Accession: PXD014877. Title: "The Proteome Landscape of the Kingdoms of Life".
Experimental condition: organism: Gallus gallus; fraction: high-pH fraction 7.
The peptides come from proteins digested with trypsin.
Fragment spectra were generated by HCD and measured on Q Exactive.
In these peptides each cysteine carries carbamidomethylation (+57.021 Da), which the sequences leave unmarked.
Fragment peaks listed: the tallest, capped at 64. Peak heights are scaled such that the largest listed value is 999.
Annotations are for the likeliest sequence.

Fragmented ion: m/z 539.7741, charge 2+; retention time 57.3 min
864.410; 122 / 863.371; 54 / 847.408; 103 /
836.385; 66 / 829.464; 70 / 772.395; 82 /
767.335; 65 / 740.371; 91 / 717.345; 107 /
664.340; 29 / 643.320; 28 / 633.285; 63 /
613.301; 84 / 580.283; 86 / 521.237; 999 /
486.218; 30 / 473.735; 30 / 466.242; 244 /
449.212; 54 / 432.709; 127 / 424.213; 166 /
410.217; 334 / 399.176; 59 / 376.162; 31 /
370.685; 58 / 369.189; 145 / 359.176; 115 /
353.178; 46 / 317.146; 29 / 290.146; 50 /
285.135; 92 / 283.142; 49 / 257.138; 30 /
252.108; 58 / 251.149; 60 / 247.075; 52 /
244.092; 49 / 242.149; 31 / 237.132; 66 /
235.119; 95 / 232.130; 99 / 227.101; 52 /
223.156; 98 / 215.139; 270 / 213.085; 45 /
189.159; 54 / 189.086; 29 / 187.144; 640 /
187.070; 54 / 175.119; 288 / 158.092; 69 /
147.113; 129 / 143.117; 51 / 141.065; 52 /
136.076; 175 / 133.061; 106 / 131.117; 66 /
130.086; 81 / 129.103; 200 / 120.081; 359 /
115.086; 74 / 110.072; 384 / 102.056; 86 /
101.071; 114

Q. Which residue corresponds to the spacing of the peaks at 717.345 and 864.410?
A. Measured gap 147.065 versus residue mass 147.068: a match to phenylalanine (F).

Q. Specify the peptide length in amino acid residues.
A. Number of residues: 9.

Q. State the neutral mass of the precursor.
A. 1077.534 Da, calculated as (m/z − 1.00728) × 2.

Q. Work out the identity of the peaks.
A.
- 133.061: y1 +N
- 232.130: y2 +V
- 369.189: y3 +H
- 466.242: y4 +P
- 580.283: y5 +N
- 717.345: y6 +H
- 359.176: y6^2
- 864.410: y7 +F
- 432.709: y7^2
- 215.139: b2 +TL
- 613.301: b5 +FHN
- 424.213: b7^2 +PH
- 449.212: y4-17
- 187.144: a2
- 235.119: internal-PH
- 237.132: internal-HV
- 252.108: internal-HN
- 257.138: internal-FH-28
- 285.135: internal-FH
- 399.176: internal-FHN
- 486.218: internal-HNPH
- 110.072: imm(H)
- 120.081: imm(F)

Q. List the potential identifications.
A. TLFHNPHVN (almost certain)

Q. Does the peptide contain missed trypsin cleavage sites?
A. No.